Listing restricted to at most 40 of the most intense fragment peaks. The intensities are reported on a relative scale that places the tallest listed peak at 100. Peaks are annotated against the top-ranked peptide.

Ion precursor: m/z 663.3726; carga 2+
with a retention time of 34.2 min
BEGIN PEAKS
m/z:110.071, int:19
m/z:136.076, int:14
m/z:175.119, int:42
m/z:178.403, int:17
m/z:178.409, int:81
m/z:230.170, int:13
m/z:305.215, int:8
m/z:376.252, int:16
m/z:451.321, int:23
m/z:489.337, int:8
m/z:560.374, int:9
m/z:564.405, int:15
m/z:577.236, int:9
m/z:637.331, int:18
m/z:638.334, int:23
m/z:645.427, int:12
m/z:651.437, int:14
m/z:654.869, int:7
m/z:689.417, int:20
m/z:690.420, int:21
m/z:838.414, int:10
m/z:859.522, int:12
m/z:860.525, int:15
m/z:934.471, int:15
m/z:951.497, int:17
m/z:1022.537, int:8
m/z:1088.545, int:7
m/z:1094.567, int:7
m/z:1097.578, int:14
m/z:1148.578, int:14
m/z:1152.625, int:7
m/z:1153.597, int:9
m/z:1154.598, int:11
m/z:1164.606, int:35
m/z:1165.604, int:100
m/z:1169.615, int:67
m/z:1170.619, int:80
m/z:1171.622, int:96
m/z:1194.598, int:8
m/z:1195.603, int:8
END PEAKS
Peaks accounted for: 136.076 is immonium Y, 175.119 is y1, 305.215 is intact tag, 376.252 is b1, 489.337 is b2, 560.374 is b3, 637.331 is y5, 689.417 is b4, 859.522 is b6
Rank 1: (tmtpro)-ALAELGYER
Conf.: 0.99
Lower-ranked matches: none close
Mods: a TMTpro tag on the N-terminus
Elemental formula: C53[13C]7H97N13[15N]2O18
Monoisotopic mass: 1324.7312 Da
Mass error: -0.4 ppm
Intensity explained: 16%
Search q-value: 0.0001
Protein's organism: Homo sapiens
Observed mass: 1324.731 Da
Residues the ladder does not order: L5-G6, Y7-E8

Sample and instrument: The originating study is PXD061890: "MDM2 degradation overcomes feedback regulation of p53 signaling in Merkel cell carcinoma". Source species: Homo sapiens. Cells lysed in 8 M urea/EPPS, reduced (TCEP), alkylated (iodoacetamide), methanol-chloroform precipitated, trypsin digested, TMT labelled and fractionated; analysed on Orbitrap Fusion Lumos. The digestion used trypsin. Instrument: Orbitrap Fusion Lumos, HCD.